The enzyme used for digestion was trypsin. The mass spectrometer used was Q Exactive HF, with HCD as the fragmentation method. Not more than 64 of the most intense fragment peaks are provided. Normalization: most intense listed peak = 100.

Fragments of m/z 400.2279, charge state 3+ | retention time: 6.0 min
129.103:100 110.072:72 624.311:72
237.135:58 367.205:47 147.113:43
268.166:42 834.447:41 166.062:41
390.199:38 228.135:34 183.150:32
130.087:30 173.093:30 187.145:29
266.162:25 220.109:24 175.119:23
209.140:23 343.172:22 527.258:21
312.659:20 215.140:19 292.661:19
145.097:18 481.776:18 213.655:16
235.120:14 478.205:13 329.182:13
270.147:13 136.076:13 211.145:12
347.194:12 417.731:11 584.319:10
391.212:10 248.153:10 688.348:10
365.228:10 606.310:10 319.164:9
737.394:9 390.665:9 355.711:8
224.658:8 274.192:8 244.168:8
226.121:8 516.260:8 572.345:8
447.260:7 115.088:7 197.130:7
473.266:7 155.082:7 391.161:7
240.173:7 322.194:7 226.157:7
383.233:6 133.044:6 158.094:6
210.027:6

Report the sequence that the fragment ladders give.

Converting the precursor at m/z 400.2279 (3+) to neutral mass gives 1197.662 Da.

y series | from C-terminus | start H2O + H+ (19.018):
y1 147.113: +128.095 = K
y3 319.164: +172.051 = a gap that could be D + G
y4 390.199: +71.035 = A
y5 527.258: +137.059 = H
y6 624.311: +97.053 = P
y7 737.394: +113.083 = L/I
y8 834.447: +97.053 = P
Subtract the last y ion from the whole peptide (MH+): 364.22 = residues left unassigned

b ladder (N-terminus first), start = proton (1.007):
b2 237.135: +236.128 = a gap that could be H + V
b3 365.228: +128.093 = K

These singly charged ions give only part of the sequence: {236.128}KPLPHA{172.051}K. L = Leu or Ile.

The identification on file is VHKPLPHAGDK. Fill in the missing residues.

236.128: VH, 236.127 by calculation
172.051: GD, 172.048 by calculation
Its calculated mass is 1197.662 Da, and the precursor gives 1197.662.

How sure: 99%
Peak annotations:
m/z 147.113: y1
m/z 319.164: y3
m/z 390.199: y4
m/z 527.258: y5
m/z 624.311: y6
m/z 312.659: y6^2
m/z 737.394: y7
m/z 834.447: y8
m/z 417.731: y8^2
m/z 481.776: y9^2
m/z 367.205: y10^3
m/z 237.135: b2
m/z 365.228: b3
m/z 129.103: y1-H2O
m/z 130.087: y1-NH3
m/z 473.266: y9-NH3^2
m/z 209.140: a2
m/z 478.205: PHAGD internal
m/z 110.072: immonium H